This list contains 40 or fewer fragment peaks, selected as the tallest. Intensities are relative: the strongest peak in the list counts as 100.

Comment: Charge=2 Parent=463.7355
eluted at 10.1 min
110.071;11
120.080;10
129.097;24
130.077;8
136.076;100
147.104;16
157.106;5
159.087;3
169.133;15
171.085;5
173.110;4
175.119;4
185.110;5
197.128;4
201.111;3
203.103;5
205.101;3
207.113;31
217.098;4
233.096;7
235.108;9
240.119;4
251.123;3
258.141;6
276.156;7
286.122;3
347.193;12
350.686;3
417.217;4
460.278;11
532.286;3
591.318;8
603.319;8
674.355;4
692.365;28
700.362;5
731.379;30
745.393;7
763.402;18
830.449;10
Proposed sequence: YATMLAEK 99%
Monoisotopic mass: 925.4579 Da | Matched intensity: 56% | Bond coverage: 6 of 7 | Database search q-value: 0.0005 | Observed mass: 925.456 Da | Residues whose order the peaks leave open: E7-K8
What each peak is: {"y2": 276.156, "y3": 347.193, "y4": 460.278, "y5": 591.318, "y6": 692.365, "y7": 763.402, "b2": 235.108, "y6-H2O": 674.355, "y7-H2O": 745.393, "b2-H2O": 217.098, "a2": 207.113, "int. TM-CO": 205.101, "int. TM": 233.096, "int. ATML": 417.217, "immonium Y": 136.076}

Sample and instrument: The protease here was trypsin.